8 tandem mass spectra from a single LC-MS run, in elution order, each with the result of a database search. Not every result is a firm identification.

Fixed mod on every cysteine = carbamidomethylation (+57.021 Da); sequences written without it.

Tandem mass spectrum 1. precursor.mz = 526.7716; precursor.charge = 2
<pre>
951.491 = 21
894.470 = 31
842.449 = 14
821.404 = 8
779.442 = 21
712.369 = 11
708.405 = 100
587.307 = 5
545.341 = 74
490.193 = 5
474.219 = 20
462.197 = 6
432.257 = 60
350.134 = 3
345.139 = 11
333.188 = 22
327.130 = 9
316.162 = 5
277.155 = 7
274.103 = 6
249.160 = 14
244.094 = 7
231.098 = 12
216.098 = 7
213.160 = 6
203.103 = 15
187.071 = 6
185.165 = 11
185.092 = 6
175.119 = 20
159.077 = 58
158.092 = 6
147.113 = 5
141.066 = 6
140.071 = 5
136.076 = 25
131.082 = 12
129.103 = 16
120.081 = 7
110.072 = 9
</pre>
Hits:
1. TGN(+0.98)AYIVASR	99%
Annotated peaks: 708.405 [y6], 545.341 [y5], 432.257 [y4], 159.077 [b2], 894.470 [y8], 136.076 [immonium Y], 333.188 [y3], 951.491 [y9], 779.442 [y7], 175.119 [y1], 249.160 [int. YI-CO], 131.082 [a2], 345.139 [b4], 185.165 [int. IV-CO], 327.130 [b4-H2O], 244.094 [int. GN(+0.98)A], 277.155 [int. YI], 274.103 [b3], 141.066 [b2-H2O], 213.160 [int. IV], 158.092 [y1-NH3], 187.071 [int. N(+0.98)A], 490.193 [b5-H2O], 316.162 [y3-NH3], 350.134 [int. N(+0.98)AY]

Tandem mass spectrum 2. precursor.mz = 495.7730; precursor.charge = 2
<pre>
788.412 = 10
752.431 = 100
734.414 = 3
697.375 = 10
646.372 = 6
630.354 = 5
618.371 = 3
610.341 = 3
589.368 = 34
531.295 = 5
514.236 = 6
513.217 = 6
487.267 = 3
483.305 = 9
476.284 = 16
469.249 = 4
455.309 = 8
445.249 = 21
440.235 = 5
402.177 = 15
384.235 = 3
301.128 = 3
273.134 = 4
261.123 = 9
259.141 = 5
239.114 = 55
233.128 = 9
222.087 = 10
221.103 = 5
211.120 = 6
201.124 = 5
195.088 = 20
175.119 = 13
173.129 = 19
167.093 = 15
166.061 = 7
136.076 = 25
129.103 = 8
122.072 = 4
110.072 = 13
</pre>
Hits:
1. THYLSLTR	99%
Annotated peaks: 752.431 [y6], 239.114 [b2], 589.368 [y5], 136.076 [immonium Y], 445.249 [y7²⁺], 173.129 [int. LS-CO], 476.284 [y4], 402.177 [b3], 110.072 [immonium H], 175.119 [y1], 697.375 [b6-H2O], 211.120 [a2], 201.124 [int. LS], 259.141 [y2-NH3], 221.103 [b2-H2O], 273.134 [int. HY-CO], 734.414 [y6-H2O], 301.128 [int. HY]

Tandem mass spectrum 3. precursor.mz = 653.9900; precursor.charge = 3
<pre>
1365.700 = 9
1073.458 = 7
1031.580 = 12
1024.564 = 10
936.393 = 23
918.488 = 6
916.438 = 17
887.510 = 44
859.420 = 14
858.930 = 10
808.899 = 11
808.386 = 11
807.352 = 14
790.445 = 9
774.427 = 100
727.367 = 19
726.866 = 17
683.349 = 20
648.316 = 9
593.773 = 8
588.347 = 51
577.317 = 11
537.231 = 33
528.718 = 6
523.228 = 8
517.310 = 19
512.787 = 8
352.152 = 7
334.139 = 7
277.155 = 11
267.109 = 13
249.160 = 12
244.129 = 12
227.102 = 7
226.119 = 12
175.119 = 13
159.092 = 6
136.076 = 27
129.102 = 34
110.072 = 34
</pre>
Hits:
1. KDTYSPDEHLWATLQR	99%
Annotated peaks: 774.427 [y6], 588.347 [y5], 887.510 [y7], 110.072 [immonium H], 537.231 [b9²⁺], 136.076 [immonium Y], 936.393 [b8], 683.349 [y11²⁺], 517.310 [y4], 727.367 [y12²⁺ iso1], 916.438 [y15²⁺], 726.866 [y12²⁺], 807.352 [b7], 267.109 [int. EH], 175.119 [y1], 226.119 [b2-H2O], 244.129 [b2], 1024.564 [y8], 1365.700 [y11], 648.316 [precursor-NH3³⁺], 593.773 [b10²⁺], 512.787 [y8²⁺], 352.152 [int. TYS], 334.139 [int. TYS-H2O], 1073.458 [b9], 227.102 [b2-NH3], 528.718 [b9-NH3²⁺], 159.092 [immonium W]

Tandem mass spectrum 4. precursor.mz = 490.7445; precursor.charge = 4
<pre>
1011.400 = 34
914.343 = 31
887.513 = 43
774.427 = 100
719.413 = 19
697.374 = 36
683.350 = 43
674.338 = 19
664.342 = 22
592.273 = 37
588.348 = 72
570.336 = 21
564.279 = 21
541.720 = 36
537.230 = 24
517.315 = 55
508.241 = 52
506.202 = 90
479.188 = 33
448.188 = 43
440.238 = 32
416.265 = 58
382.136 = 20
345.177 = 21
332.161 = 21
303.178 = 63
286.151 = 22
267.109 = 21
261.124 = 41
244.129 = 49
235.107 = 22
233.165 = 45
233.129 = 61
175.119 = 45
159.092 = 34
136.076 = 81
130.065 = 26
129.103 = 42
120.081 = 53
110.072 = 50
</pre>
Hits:
1. KDTYSPDEHLWATLQR	99%
Annotated peaks: 774.427 [y6], 136.076 [immonium Y], 588.348 [y5], 303.178 [y2], 416.265 [y3], 517.315 [y4], 508.241 [b4], 110.072 [immonium H], 244.129 [b2], 175.119 [y1], 683.350 [y11²⁺], 887.513 [y7], 592.273 [int. PDEHL], 159.092 [immonium W], 479.188 [int. PDEH], 537.230 [b9²⁺], 286.151 [y2-NH3], 345.177 [b3], 570.336 [y5-H2O], 267.109 [int. EH], 382.136 [int. DEH], 674.338 [y11-H2O²⁺]

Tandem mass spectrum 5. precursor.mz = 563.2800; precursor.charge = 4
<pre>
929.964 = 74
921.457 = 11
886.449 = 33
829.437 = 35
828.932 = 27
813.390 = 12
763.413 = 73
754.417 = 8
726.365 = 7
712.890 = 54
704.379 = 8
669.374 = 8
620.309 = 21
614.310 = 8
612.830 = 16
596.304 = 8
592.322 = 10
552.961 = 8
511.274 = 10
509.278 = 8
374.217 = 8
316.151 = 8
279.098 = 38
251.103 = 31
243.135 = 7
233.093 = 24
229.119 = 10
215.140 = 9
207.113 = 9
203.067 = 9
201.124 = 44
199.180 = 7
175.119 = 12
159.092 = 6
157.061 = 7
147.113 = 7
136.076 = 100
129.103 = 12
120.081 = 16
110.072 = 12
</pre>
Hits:
1. YDISDMTSIARLVKWQ(+0.98)GHE	90%
Annotated peaks: 136.076 [immonium Y], 929.964 [y16²⁺], 763.413 [y13²⁺], 712.890 [y12²⁺], 201.124 [int. IS], 279.098 [b2], 829.437 [y14²⁺ iso1], 886.449 [y15²⁺], 251.103 [a2], 828.932 [y14²⁺], 620.309 [y16³⁺], 612.830 [y10²⁺], 110.072 [immonium H], 921.457 [y16-NH3²⁺], 229.119 [int. DI], 203.067 [int. SD], 316.151 [int. DIS], 552.961 [y14³⁺], 704.379 [y12-NH3²⁺], 754.417 [y13-H2O²⁺], 669.374 [y11²⁺], 509.278 [y13³⁺], 159.092 [immonium W]

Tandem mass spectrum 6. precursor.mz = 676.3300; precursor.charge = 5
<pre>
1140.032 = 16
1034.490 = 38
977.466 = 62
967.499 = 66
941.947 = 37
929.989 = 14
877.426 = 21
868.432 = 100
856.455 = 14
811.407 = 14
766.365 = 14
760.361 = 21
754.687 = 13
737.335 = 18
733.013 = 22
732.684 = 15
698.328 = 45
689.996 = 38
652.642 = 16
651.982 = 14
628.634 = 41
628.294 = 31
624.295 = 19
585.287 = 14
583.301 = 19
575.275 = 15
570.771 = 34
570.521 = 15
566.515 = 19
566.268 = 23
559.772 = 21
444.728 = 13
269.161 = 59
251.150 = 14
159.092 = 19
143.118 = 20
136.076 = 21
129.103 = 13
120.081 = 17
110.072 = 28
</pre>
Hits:
1. LWHQHSVTEEIGHAQEANQ(+0.98)TLVGIDWQHL	65%
2. LWHQHSVTEEIGHAQEANQTLVGIDWQHL selected as M+1	20%
3. LWHQHSVTEEIGHAQEAN(+0.98)QTLVGIDWQHL	15%
Annotated peaks for the first candidate: 868.432 [y7], 967.499 [y8], 977.466 [b17²⁺], 269.161 [y2], 698.328 [y5], 1034.490 [b18²⁺], 689.996 [b18³⁺], 941.947 [b16²⁺], 628.294 [b16³⁺], 110.072 [immonium H], 566.268 [y4-NH3], 733.013 [b19³⁺], 877.426 [b15²⁺], 559.772 [b9²⁺], 159.092 [immonium W], 624.295 [b10²⁺], 583.301 [y4], 811.407 [y6], 585.287 [b15³⁺], 651.982 [b17³⁺], 251.150 [y2-H2O], 444.728 [b7²⁺]

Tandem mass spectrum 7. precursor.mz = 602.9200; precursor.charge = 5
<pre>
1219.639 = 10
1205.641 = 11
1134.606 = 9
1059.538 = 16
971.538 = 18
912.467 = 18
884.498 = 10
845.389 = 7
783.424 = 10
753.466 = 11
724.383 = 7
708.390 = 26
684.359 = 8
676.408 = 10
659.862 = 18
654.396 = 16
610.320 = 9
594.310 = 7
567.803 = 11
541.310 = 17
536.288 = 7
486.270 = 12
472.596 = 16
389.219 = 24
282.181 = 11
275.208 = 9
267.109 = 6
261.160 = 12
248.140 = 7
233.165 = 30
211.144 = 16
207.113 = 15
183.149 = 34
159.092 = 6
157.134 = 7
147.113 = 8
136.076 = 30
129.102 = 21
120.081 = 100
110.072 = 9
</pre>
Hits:
1. FIQFPLSKEEVEFPIAYSM(+15.99)VIHEKI	90%
Annotated peaks: 120.081 [immonium F], 183.149 [int. PL-CO], 136.076 [immonium Y], 233.165 [a2], 389.219 [b3], 659.862 [b11²⁺], 211.144 [int. PL], 486.270 [int. IQFP], 261.160 [b2], 282.181 [int. PIA], 1219.639 [b10], 610.320 [b10²⁺], 110.072 [immonium H], 684.359 [int. PLSKEE], 536.288 [b4], 724.383 [b12²⁺], 267.109 [int. HE]

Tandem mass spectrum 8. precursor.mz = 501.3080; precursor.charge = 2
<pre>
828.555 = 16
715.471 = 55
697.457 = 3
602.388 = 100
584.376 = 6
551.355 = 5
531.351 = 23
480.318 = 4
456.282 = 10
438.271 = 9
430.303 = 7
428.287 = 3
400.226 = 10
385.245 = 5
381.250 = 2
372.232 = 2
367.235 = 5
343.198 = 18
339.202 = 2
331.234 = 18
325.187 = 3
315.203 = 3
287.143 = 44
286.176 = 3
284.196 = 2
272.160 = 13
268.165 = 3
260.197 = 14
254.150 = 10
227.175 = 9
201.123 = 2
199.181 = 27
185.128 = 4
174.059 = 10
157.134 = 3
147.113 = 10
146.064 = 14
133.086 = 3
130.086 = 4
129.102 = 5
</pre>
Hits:
1. (+42.01)-MLLATVALK	99%
Annotated peaks: 602.388 [y6], 715.471 [y7], 287.143 [b2], 199.181 [int. LL-CO], 531.351 [y5], 343.198 [int. ATVA], 331.234 [y3], 828.555 [y8], 260.197 [y2], 146.064 [a1], 272.160 [int. ATV], 174.059 [b1], 400.226 [b3], 147.113 [y1], 254.150 [int. ATV-H2O], 227.175 [int. LL], 430.303 [y4], 584.376 [y6-H2O], 129.102 [y1-H2O], 385.245 [int. LATV], 130.086 [y1-NH3], 185.128 [int. LA], 697.457 [y7-H2O], 268.165 [int. LAT-H2O], 286.176 [int. LAT], 157.134 [int. LA-CO], 284.196 [int. VAL], 201.123 [int. TV], 372.232 [a3]

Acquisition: Species of origin: Homo sapiens. Fragmentation = HCD.